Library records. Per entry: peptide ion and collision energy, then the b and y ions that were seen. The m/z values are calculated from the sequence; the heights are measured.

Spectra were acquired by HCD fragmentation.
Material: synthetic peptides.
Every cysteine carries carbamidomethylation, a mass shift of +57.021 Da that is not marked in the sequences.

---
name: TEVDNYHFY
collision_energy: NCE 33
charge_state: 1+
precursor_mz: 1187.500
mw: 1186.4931
moz: [182.081,231.098,329.150,330.166,445.193,466.208,559.236,629.272,722.299,743.315,858.342,859.358,957.410,1006.427,1086.453]
RelativeIntensity: [0.01,0.25,0.29,0.11,0.12,1.00,0.19,0.24,0.44,0.13,0.10,0.72,0.07,0.26,0.01]
annotation: ["y1","b2","y2","b3","b4","y3","b5","y4","b6","y5","y6","b7","y7","b8","y8"]

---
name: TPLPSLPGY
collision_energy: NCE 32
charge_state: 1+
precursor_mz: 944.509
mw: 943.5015
moz: [182.081,199.108,239.103,312.192,336.155,409.245,449.239,496.277,609.361,633.324,706.413,746.408,763.435,843.461]
RelativeIntensity: [0.01,0.11,0.03,0.28,1.00,0.09,0.14,0.20,0.33,0.35,0.01,0.04,0.01,0.01]
annotation: ["y1","b2","y2","b3","y3","b4","y4","b5","b6","y6","b7","y7","b8","y8"]

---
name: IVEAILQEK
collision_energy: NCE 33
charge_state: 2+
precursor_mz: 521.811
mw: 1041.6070
moz: [147.113,213.160,259.153,276.155,315.695,342.202,404.214,413.239,465.269,517.298,526.324,630.382,701.419,830.462,929.530]
RelativeIntensity: [0.03,0.44,0.01,0.07,0.01,0.07,0.16,0.07,0.02,0.28,0.02,0.16,0.32,1.00,0.24]
annotation: ["y1","b2","y4 2+","y2","y5 2+","b3","y3","b4","y8 2+","y4","b5","y5","y6","y7","y8"]

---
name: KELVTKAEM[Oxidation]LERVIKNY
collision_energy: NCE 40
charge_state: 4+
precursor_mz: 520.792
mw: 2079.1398
moz: [182.081,258.145,296.124,371.229,396.740,424.219,430.232,461.261,470.297,482.266,503.941,517.803,537.303,537.624,571.345,580.323,591.321,608.341,636.372,651.356,655.842,691.361,755.408,772.429,792.473,805.932,828.971,921.515,1034.599]
RelativeIntensity: [1.00,0.10,0.16,0.09,0.02,0.12,0.02,0.03,0.09,0.02,0.02,0.02,0.06,0.02,0.05,0.04,0.03,0.03,0.03,0.04,0.02,0.07,0.07,0.04,0.03,0.05,0.03,0.03,0.03]
annotation: ["y1","b2","y2","b3","y6 2+","y3","b11 3+","y7 2+","b4","b12 3+","y12 3+","y8 2+","y4","y13 3+","b5","b10 2+","y9 2+","y15 3+","y5","y16 3+","y10 2+","y11 2+","y12 2+","b13 2+","y6","y13 2+","b14 2+","y7","y8"]

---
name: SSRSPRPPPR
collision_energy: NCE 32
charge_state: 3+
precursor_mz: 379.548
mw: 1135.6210
moz: [175.071,175.119,233.642,272.172,331.172,336.183,369.224,384.709,403.735,418.204,466.277]
RelativeIntensity: [0.09,0.68,0.23,0.13,0.14,0.53,0.27,0.18,0.26,0.21,1.00]
annotation: ["b2","y1","y4 2+","y2","b3","b6 2+","y3","b7 2+","y7 2+","b4","y4"]

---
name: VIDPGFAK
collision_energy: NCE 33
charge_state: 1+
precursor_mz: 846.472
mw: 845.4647
moz: [147.113,213.160,218.150,328.187,365.218,422.240,482.261,519.293,629.329,634.320,700.366]
RelativeIntensity: [0.03,0.03,0.09,0.05,0.08,0.07,0.03,1.00,0.03,0.05,0.03]
annotation: ["y1","b2","y2","b3","y3","y4","b5","y5","b6","y6","b7"]

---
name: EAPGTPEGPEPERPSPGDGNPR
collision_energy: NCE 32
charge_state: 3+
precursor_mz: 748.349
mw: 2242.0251
moz: [175.119,201.087,272.172,298.140,355.161,356.672,443.236,448.715,456.209,526.765,591.286,615.284,639.813,704.334,712.337,752.861,766.355,781.371,799.369,836.378,845.893,894.419,896.422,944.943,973.454,1021.980,1062.474,1347.618]
RelativeIntensity: [0.02,0.03,0.05,0.01,0.01,0.02,0.47,0.01,0.03,0.06,0.04,0.01,0.40,0.03,0.05,0.52,0.01,1.00,0.01,0.03,0.25,0.94,0.10,0.03,0.09,0.09,0.02,0.01]
annotation: ["y1","b2","y2","b3","b4","y7 2+","y4","y9 2+","b5","y10 2+","y11 2+","y6","y12 2+","y13 2+","y7","y14 2+","b15 2+","y15 2+","y8","b9","y16 2+","y17 2+","y9","y18 2+","y19 2+","y20 2+","b11","b13"]

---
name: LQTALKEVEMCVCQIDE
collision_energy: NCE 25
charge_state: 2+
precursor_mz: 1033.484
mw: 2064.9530
moz: [148.060,242.150,263.087,343.198,376.171,414.235,504.230,527.319,652.323,655.414,664.261,701.857,763.329,781.872,784.456,845.902,883.525,902.444,912.912,923.360,959.957,1012.567,1054.400,1143.608,1183.443,1303.638,1402.707,1539.649,1562.738,1690.796]
RelativeIntensity: [0.04,0.28,0.10,0.10,0.18,0.08,0.22,0.19,0.14,0.07,0.66,0.18,0.14,0.23,0.16,0.82,0.70,1.00,0.03,0.37,0.32,0.57,0.23,0.59,0.22,0.28,0.60,0.08,0.13,0.04]
annotation: ["y1","b2","y2","b3","y3","b4","y4","b5","b11 2+","b6","y5","b12 2+","y6","b13 2+","b7","b14 2+","b8","b15 2+","y15 2+","y7","b16 2+","b9","y8","b10","y9","b11","b12","y12","b13","b14"]

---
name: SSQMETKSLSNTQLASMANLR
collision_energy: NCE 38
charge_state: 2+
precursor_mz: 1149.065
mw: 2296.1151
moz: [175.119,288.203,303.130,434.170,473.283,563.213,604.324,664.261,691.356,762.393,875.477,879.388,1003.535,1104.583,1218.626,1305.658,1418.742,1505.774,1633.869]
RelativeIntensity: [0.64,0.14,0.70,0.32,0.32,0.14,0.29,0.10,0.53,0.67,0.42,0.30,0.34,0.48,0.44,1.00,0.43,0.89,0.08]
annotation: ["y1","y2","b3","b4","y4","b5","y5","b6","y6","y7","y8","b8","y9","y10","y11","y12","y13","y14","y15"]

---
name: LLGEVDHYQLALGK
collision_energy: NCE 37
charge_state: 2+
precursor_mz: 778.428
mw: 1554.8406
moz: [147.113,204.134,227.175,284.197,317.218,388.255,413.239,465.264,501.340,512.308,522.777,528.261,572.311,627.335,629.398,636.833,665.344,721.886,764.394,792.461,927.457,929.520,1044.547,1055.516,1143.616,1168.600,1239.637,1272.658,1329.680,1352.721]
RelativeIntensity: [0.30,1.00,0.38,0.19,0.43,0.23,0.08,0.07,0.12,0.02,0.04,0.06,0.04,0.03,0.09,0.02,0.10,0.05,0.16,0.16,0.16,0.12,0.12,0.31,0.05,0.13,0.12,0.01,0.09,0.01]
annotation: ["y1","y2","b2","b3","y3","y4","b4","y8 2+","y5","b5","y9 2+","b9 2+","y10 2+","b6","y6","y11 2+","y12 2+","y13 2+","b7","y7","b8","y8","y9","b9","y10","b10","b11","y11","y12","b12"]

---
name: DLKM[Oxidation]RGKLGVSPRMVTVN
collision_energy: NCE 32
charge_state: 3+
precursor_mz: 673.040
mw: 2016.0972
moz: [133.061,229.118,232.129,357.213,423.237,479.779,508.289,557.824,601.340,793.437,816.440,842.971,845.466,893.495,895.000,943.029,1059.562]
RelativeIntensity: [1.00,0.12,0.17,0.03,0.08,0.10,0.05,0.08,0.08,0.03,0.09,0.08,0.04,0.35,0.07,0.37,0.10]
annotation: ["y1","b2","y2","b3","b7 2+","b8 2+","b9 2+","b10 2+","b11 2+","b14 2+","y7","b15 2+","b7","b16 2+","y16 2+","b17 2+","y10"]

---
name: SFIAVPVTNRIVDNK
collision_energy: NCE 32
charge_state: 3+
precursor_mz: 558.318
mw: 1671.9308
moz: [147.113,235.108,261.156,348.192,376.183,419.229,475.251,480.267,518.297,529.801,578.328,588.335,627.862,663.380,719.922,744.436,858.479,959.527,1058.595,1155.648,1254.716]
RelativeIntensity: [0.03,0.30,0.25,0.12,0.05,0.07,0.01,0.02,0.01,0.02,1.00,0.01,0.16,0.18,0.12,0.01,0.02,0.08,0.03,0.18,0.01]
annotation: ["y1","b2","y2","b3","y3","b4","y4","y8 2+","b5","y9 2+","y10 2+","y5","y11 2+","y12 2+","y13 2+","y6","y7","y8","y9","y10","y11"]

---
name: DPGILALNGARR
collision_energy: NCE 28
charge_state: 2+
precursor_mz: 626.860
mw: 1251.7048
moz: [175.119,213.087,270.108,383.193,435.767,459.279,496.277,520.820,567.314,569.346,573.322,680.398,686.406,757.443,870.527,1078.600]
RelativeIntensity: [0.02,0.01,0.01,0.01,0.01,0.01,0.01,0.02,0.01,1.00,0.01,0.01,0.01,0.01,0.01,0.01]
annotation: ["y1","b2","b3","b4","y8 2+","y4","b5","y10 2+","b6","y11 2+","y5","b7","y6","y7","y8","b11"]

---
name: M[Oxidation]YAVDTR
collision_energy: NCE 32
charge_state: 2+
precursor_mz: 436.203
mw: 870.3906
moz: [175.119,245.635,276.167,281.153,311.106,382.143,391.194,481.212,490.262,561.299,596.238,724.362]
RelativeIntensity: [0.05,0.01,1.00,0.01,0.11,0.08,0.11,0.01,0.16,0.37,0.01,0.10]
annotation: ["y1","y4 2+","y2","y5 2+","b2","b3","y3","b4","y4","y5","b5","y6"]